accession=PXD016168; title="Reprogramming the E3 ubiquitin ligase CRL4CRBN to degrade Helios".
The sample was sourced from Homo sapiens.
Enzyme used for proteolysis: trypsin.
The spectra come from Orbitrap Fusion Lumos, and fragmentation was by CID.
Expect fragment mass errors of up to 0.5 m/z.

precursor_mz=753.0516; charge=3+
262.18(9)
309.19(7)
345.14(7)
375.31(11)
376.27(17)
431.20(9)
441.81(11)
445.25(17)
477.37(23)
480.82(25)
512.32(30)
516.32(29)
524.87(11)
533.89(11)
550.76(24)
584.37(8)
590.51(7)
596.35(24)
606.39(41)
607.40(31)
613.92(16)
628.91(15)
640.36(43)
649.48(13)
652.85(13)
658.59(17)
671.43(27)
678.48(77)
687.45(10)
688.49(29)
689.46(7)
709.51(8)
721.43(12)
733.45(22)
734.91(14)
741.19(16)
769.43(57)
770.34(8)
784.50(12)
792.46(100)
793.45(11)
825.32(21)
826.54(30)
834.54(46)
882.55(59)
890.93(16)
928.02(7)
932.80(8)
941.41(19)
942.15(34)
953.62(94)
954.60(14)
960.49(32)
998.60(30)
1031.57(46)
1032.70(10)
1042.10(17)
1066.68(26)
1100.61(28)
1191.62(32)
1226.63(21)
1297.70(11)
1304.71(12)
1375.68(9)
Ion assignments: 262.18 (y2) | 375.31 (y3) | 441.81 (y7(2+)) | 477.37 (y8(2+)) | 480.82 (b6(2+)) | 512.32 (y4) | 524.87 (y9-H2O(2+)) | 533.89 (y9(2+)) | 596.35 (b8(2+)) | 606.39 (b3) | 613.92 (y10(2+)) | 640.36 (y5) | 649.48 (y11(2+)) | 652.85 (b9(2+)) | 688.49 (b10(2+)) | 733.45 (y13(2+)) | 769.43 (y6) | 770.34 (y6 isotope) | 792.46 (b4) | 793.45 (b4 isotope) | 826.54 (y14(2+)) | 882.55 (y7) | 942.15 (b14(2+)) | 953.62 (y8) | 954.60 (y8 isotope) | 960.49 (b6) | 998.60 (b15(2+)) | 1031.57 (b7) | 1032.70 (b7 isotope) | 1042.10 (b16(2+)) | 1066.68 (y9) | 1191.62 (b8) | 1226.63 (y10) | 1297.70 (y11) | 1304.71 (b9) | 1375.68 (b10)
Potential peptides:
#1 [TMT6plex]-NFDWPAAC[Carbamidomethyl]IALEQHLSR - very strong
PTMs: a TMT 6/10/11-plex tag on the N-terminus and carbamidomethylation on C8
Share of listed intensity explained: 66%
Cleavages seen: 13 of 16
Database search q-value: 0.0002
Source protein: F-box/WD repeat-containing protein 9 (FBXW9, Q5XUX1)
Precursor neutral mass: 2256.133 Da
Stretches of unproven order: N1-D3, P5-A6